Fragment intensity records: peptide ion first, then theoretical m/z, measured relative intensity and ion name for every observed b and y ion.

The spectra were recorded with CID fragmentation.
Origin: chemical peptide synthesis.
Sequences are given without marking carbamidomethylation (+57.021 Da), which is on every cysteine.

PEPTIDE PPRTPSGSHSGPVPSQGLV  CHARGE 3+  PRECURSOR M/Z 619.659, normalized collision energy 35
195.113	1	b2
226.634	2	b4(2+)
231.170	10	y2
275.161	1	b5(2+)
288.192	13	y3
347.188	1	b7(2+)
351.214	3	b3
390.704	2	b8(2+)
416.250	11	y4
452.262	5	b4
459.233	22	b9(2+)
502.749	25	b10(2+)
503.282	6	y5
531.260	18	b11(2+)
539.288	6	y11(2+)
549.314	6	b5
579.786	27	b12(2+)
600.335	252	y6
611.315	38	y13(2+)
629.320	295	b13(2+)
636.346	2	b6
654.831	4	y14(2+)
677.847	16	b14(2+)
693.368	2	b7
699.404	4	y7
703.357	8	y15(2+)
721.363	47	b15(2+)
780.400	4	b8
785.392	179	b16(2+)
796.456	3	y8
813.903	999	b17(2+)
831.932	2	y17(2+)
853.478	6	y9
870.445	302	b18(2+)
917.459	6	b9
940.510	4	y10
1004.491	4	b10
1061.512	2	b11
1077.569	1	y11

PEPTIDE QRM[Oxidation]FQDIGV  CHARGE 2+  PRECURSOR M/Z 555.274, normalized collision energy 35
175.108	109	y2
285.167	22	b2
288.192	81	y3
290.139	1	b4(2+)
354.168	13	b5(2+)
403.219	162	y4
411.682	357	b6(2+)
432.202	22	b3
468.224	999	b7(2+)
491.245	12	y8(2+)
496.735	588	b8(2+)
531.277	34	y5
579.271	59	b4
678.346	13	y6
707.329	173	b5
822.356	266	b6
825.381	19	y7
935.440	216	b7
981.482	2	y8
992.462	27	b8

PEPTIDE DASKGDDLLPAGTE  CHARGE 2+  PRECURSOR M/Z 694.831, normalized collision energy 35
249.108	15	y2
274.103	3	b3
306.130	22	y3
345.140	3	b7(2+)
377.167	7	y4
402.198	6	b4
458.225	13	b9(2+)
459.220	6	b5
474.219	999	y5
506.751	8	b10(2+)
542.269	10	b11(2+)
558.283	8	y11(2+)
574.247	24	b6
587.304	150	y6
601.799	46	y12(2+)
621.304	169	b13(2+)
637.317	54	y13(2+)
689.274	4	b7
700.388	4	y7
802.358	141	b8
815.415	12	y8
915.442	994	b9
930.441	9	y9
987.463	14	y10
1012.495	13	b10
1083.532	45	b11
1115.558	14	y11
1140.553	21	b12
1202.590	2	y12
1241.601	13	b13

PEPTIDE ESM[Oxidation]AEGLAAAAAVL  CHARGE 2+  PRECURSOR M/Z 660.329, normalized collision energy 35
217.082	5	b2
231.170	107	y2
302.207	57	y3
364.117	23	b3
373.245	131	y4
435.154	47	b4
444.282	173	y5
515.319	219	y6
564.197	246	b5
586.356	999	y7
621.218	100	b6
699.440	46	y8
734.303	368	b7
756.461	247	y9
805.340	287	b8
876.377	377	b9
885.504	94	y10
947.414	507	b10
956.541	27	y11
1018.451	234	b11
1089.488	720	b12
1103.577	4	y12
1188.557	85	b13
1190.609	29	y13

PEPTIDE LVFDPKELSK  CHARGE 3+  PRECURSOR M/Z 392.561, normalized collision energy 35
117.576	1	y2(2+)
147.113	1	y1
174.118	1	y3(2+)
213.160	130	b2
234.145	1	y2
302.687	1	y5(2+)
347.229	2	y3
351.213	999	y6(2+)
360.228	7	b3
408.727	3	y7(2+)
415.226	1	b7(2+)
471.768	1	b8(2+)
475.255	308	b4
476.271	88	y4
482.261	582	y8(2+)
515.284	1	b9(2+)
531.795	45	y9(2+)
572.308	1	b5
604.366	2	y5
700.403	1	b6
701.419	8	y6
816.446	1	y7
829.445	1	b7
942.529	1	b8